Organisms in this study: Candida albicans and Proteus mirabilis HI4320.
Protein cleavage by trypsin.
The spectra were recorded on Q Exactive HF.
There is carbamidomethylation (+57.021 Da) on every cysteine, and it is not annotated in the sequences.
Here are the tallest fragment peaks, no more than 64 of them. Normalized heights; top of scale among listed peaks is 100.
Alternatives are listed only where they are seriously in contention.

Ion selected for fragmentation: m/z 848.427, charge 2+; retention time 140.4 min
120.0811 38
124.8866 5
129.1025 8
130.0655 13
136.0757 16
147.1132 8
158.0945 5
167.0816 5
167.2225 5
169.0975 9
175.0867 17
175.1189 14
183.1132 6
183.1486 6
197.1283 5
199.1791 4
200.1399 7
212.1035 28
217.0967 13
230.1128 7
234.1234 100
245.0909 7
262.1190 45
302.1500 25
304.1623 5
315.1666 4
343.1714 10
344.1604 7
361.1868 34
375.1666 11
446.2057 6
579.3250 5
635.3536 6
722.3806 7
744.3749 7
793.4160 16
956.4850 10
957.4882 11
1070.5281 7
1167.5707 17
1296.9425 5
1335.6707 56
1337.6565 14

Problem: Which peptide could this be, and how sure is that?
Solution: NFVPAPNYASAFLER
Confidence: secure, 99%

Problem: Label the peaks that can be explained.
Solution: 120.0811 (Imm-F) | 136.0757 (Imm-Y) | 158.0945 (y1-NH3) | 169.0975 (internal PA) | 175.1189 (y1) | 197.1283 (internal VP) | 212.1035 (internal PN) | 230.1128 (internal ASA) | 234.1234 (a2) | 245.0909 (b2-NH3) | 262.1190 (b2) | 304.1623 (y2) | 344.1604 (b3-NH3) | 361.1868 (b3) | 375.1666 (internal PNY) | 446.2057 (internal APNY) | 635.3536 (y5) | 722.3806 (y6) | 793.4160 (y7) | 956.4850 (y8) | 957.4882 (y8 M+1) | 1070.5281 (y9) | 1167.5707 (y10) | 1335.6707 (y12)

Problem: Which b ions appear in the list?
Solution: b2 and b3.

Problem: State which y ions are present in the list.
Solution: y1, y2, y5, y6, y7, y8, y9, y10 and y12.